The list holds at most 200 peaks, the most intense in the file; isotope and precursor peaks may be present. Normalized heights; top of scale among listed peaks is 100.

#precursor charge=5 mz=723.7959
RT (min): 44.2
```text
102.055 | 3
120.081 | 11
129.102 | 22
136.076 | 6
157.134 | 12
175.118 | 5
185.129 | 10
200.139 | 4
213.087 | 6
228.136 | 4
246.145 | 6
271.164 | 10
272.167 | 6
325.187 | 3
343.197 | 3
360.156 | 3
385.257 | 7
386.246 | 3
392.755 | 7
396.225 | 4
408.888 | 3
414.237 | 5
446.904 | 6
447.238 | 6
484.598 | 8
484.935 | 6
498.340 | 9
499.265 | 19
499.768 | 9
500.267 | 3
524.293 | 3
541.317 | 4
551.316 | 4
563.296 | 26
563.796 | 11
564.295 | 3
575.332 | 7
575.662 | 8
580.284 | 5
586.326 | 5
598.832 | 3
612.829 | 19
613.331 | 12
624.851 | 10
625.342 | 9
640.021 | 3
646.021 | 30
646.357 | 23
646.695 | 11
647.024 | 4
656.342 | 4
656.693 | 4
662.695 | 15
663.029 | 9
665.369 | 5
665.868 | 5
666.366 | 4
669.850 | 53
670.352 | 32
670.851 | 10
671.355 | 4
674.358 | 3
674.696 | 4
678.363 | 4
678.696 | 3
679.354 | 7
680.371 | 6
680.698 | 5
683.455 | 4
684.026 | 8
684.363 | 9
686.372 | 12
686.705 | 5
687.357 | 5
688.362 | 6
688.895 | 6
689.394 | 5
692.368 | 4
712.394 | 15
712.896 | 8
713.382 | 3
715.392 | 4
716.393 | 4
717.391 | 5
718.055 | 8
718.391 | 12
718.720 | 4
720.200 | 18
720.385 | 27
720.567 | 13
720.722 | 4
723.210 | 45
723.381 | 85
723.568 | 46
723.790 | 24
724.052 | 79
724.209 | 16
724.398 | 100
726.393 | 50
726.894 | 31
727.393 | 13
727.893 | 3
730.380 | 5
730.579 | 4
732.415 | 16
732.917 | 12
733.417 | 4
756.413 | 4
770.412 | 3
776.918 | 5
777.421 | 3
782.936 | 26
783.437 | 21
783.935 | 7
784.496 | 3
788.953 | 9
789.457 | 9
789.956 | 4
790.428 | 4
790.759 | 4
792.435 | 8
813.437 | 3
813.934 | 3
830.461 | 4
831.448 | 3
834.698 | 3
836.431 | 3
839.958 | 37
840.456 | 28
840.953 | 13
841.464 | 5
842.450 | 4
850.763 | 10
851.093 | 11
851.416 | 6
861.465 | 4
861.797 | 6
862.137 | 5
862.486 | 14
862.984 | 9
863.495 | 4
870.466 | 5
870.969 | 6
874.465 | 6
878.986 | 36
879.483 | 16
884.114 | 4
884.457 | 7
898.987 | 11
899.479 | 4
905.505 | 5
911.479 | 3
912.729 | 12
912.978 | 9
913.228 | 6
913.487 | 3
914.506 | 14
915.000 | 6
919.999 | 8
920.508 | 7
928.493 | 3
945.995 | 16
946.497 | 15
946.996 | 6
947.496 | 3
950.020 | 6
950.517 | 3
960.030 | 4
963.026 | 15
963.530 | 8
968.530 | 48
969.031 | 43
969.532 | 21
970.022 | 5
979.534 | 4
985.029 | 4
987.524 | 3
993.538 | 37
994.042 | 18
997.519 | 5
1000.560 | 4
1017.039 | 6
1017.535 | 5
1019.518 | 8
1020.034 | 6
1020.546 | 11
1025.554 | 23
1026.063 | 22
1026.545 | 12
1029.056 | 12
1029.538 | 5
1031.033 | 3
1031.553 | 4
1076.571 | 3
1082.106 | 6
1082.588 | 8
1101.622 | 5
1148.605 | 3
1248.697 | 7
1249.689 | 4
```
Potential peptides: {"TTGIHLFYNGRVPFFLVLAGYFLGRNITWNK": 0.60}
Observed mass: 3613.943 Da
What each peak is:
y9	1101.622
y9^2	551.316
y10	1248.697
y10^2	624.851
b12^2	680.371
y1-18	129.102
b9-18	1029.538
precursor-18^5	720.200
precursor-17^5	720.385
immonium F	120.081
immonium Y	136.076

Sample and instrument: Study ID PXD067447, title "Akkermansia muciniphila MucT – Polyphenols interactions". Sample from Akkermansia muciniphila ATCC BAA-835. Conditions of this sample: strain: MucT (ATCC BAA-835); material: cells; medium: basal medium; treatment: vehicle control; time: 21 h. The peptides result from digestion with trypsin. Instrument: Orbitrap Exploris 480; fragmentation: HCD.